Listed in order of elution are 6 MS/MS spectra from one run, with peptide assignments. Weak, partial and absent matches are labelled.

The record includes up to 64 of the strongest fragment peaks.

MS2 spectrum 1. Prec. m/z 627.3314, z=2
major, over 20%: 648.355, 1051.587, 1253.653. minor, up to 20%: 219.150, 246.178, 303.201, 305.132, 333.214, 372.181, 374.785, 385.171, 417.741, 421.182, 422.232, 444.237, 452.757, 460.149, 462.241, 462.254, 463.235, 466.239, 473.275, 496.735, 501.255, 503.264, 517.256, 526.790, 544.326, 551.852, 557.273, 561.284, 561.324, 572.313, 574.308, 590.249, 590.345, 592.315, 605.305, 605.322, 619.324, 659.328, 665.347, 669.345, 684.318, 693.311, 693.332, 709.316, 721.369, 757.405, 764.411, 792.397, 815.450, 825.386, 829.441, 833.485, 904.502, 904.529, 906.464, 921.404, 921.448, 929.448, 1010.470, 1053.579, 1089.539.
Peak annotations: y2 +VK = 246.178 | y3 +S = 333.214 | y4 +E = 462.254 | y5 +V = 561.324 | y6 +S = 648.355 | y7 +K[Carbamidomethyl] = 833.485 | y8 +A = 904.502 | y8^2 = 452.757 | y9 +F = 1051.587 | b4 = 421.182 | b6 +K[Carbamidomethyl]S = 693.332 | b7 +V = 792.397 | b8 +E = 921.448 | y4-H2O = 444.237 | y7-H2O = 815.450 | b10-H2O = 1089.539 | a7 = 764.411 | precursor = 1253.653
Match: AMFAK[Carbamidomethyl]SVESVK
Match confidence: 90%
Mods: carbamidomethylation on K5 | Formula: C55H92N14O17S | Theoretical neutral mass: 1252.6486 Da | Error: -0.2 ppm | Source protein: Malate dehydrogenase (mdh, B8GVT2)

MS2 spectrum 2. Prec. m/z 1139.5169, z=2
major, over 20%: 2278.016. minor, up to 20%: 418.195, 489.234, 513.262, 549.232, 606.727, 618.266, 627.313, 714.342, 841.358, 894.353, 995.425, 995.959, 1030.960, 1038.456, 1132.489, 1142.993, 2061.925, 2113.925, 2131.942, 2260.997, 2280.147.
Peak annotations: y4 = 418.195 | y5 +A = 489.234 | y6 +E = 618.266 | b5 = 513.262 | b6 +N = 627.313 | b7 +S = 714.342 | b18^2 = 995.425 | b19^2 +A = 1030.960 | b20 +A = 2131.942 | b20-H2O = 2113.925 | precursor = 2278.016
Match: GENVINSQFEEDRAAEAEAAQ
Match confidence: 90%
Mods: none | Formula: C93H144N28O39 | Theoretical neutral mass: 2277.0145 Da | Error: +2.1 ppm | Source protein: Large ribosomal subunit protein bL9 (rplI, B8GVN4) | Peptide ends: one end was not made by the enzyme

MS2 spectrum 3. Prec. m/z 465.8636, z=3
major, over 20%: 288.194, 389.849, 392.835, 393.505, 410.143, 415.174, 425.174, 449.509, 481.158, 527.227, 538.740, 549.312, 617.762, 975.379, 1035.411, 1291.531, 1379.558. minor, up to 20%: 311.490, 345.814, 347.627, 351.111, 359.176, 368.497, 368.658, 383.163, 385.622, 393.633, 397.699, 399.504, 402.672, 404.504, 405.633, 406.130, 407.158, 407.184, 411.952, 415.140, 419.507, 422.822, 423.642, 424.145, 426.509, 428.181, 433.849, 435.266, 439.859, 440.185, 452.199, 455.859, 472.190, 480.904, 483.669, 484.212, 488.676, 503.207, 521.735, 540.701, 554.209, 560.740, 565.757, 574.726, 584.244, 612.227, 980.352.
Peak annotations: none made
Match: not identified

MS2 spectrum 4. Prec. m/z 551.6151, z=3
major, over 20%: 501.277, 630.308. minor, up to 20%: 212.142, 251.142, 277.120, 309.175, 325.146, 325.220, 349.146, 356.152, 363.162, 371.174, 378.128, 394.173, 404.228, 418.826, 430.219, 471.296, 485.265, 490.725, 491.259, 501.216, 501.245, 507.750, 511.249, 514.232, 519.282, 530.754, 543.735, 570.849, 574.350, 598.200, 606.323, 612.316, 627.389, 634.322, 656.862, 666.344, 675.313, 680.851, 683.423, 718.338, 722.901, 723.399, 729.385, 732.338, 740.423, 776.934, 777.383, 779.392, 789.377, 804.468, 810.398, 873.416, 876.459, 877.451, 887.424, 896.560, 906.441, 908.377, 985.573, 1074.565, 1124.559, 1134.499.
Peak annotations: y4 = 404.228 | y5 +P = 501.277 | y5^2 = 251.142 | y6 +E = 630.308 | y7 +F = 777.383 | y8 +E = 906.441 | b5 = 634.322 | b7 +LE = 876.459 | y6-H2O = 612.316 | b2-H2O = 212.142 | b6-H2O = 729.385 | b7-NH3^2 = 430.219 | a5 = 606.323 | EF internal = 277.120
Match: TKDW[Trp->Kynurenin]VLEFEPASAR
Match confidence: 35%

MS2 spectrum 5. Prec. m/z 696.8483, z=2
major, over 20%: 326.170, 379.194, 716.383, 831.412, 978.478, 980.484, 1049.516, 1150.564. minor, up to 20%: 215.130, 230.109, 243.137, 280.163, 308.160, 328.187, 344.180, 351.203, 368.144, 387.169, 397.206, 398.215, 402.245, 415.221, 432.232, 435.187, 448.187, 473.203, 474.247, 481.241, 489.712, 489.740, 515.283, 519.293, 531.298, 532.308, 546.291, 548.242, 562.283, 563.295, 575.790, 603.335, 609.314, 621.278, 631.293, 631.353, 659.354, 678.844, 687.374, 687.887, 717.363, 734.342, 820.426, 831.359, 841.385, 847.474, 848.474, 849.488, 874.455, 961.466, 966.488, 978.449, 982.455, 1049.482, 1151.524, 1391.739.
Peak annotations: y3 +WAR = 432.232 | y4 +V = 531.298 | y5 +Q = 659.354 | y6 +G = 716.383 | y7 +N[Deamidated] = 831.412 | y8 +F = 978.478 | y8^2 = 489.740 | y9 +A = 1049.516 | y10 +T = 1150.564 | y10^2 = 575.790 | b2 +EI = 243.137 | b3 +T = 344.180 | b4 +A = 415.221 | b5 +F = 562.283 | b7 +N[Deamidated]G = 734.342 | b9 +QV = 961.466 | b3-H2O = 326.170 | b4-H2O = 397.206 | TAFN[Deamidated] internal = 435.187
Match: EITAFN[Deamidated]GQVWAR
Match confidence: 99%
Mods: deamidation on N6 | Formula: C63H93N17O19 | Theoretical neutral mass: 1391.6834 Da | Error: -0.9 ppm | Source protein: Beta/gamma crystallin family protein (CCNA_01076, A0A0H3C6F3)

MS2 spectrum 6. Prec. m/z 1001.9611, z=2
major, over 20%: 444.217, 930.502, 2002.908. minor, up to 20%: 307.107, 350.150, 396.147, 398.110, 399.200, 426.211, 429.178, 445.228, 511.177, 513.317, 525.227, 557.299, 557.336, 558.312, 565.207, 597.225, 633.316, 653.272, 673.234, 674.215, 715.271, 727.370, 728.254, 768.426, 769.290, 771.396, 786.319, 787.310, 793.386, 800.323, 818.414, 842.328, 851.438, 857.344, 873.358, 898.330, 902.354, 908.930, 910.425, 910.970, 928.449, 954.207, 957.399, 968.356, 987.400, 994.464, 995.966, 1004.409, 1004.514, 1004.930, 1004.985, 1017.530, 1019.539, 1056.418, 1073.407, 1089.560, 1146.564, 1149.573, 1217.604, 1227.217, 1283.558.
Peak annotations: y4 = 444.217 | y5 +L = 557.299 | y8 +PIY = 930.502 | y9 +S = 1017.530 | y10 +E = 1146.564 | y11 +A = 1217.604 | y17^2 = 908.930 | b7 = 673.234 | b8 +L = 786.319 | b9 +A = 857.344 | b11 +ES = 1073.407 | b13 +PI = 1283.558 | y4-H2O = 426.211 | b8-NH3 = 769.290 | precursor = 2002.908
Match: ADAN[Ammonia-loss]GC[Carbamidomethyl]TLAESPIYLPDGR
Match confidence: 65%

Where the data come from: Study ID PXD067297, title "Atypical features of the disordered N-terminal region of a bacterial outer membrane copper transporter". Taxon: Caulobacter vibrioides NA1000. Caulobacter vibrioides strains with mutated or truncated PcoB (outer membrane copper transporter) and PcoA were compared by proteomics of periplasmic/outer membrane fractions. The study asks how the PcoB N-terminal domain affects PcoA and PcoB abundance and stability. Enzyme used for proteolysis: trypsin. The instrument was timsTOF Pro.